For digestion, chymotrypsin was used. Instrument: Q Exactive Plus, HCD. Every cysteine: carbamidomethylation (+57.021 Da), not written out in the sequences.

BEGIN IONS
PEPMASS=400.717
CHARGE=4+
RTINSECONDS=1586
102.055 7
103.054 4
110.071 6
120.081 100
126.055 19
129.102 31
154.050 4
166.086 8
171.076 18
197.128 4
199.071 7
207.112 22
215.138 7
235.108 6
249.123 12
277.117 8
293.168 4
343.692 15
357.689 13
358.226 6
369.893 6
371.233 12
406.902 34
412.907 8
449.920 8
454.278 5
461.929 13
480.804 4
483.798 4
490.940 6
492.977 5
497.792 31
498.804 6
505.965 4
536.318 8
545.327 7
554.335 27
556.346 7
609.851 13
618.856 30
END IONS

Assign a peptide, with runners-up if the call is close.
ESFEISKKRNKSF (confidence 0.99)

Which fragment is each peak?
166.09 y1; 454.28 y7^2+; 497.79 y8^2+; 554.34 y9^2+; 369.89 y9^3+; 618.86 y10^2+; 412.91 y10^3+; 461.93 y11^3+; 490.94 y12^3+; 449.92 b11^3+; 235.11 y2-18; 545.33 y9-18^2+; 609.85 y10-18^2+; 199.07 b2-18; 102.06 a1; 249.12 internal-FE-28; 277.12 internal-FE; 120.08 F immonium

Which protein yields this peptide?
1-phosphatidylinositol 4,5-bisphosphate phosphodiesterase beta-1 (PLCB1, Q9NQ66), residues 553 to 565.

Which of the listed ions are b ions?
b11.

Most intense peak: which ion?
You are looking at F immonium at m/z 120.081, which corresponds to the immonium ion of phenylalanine.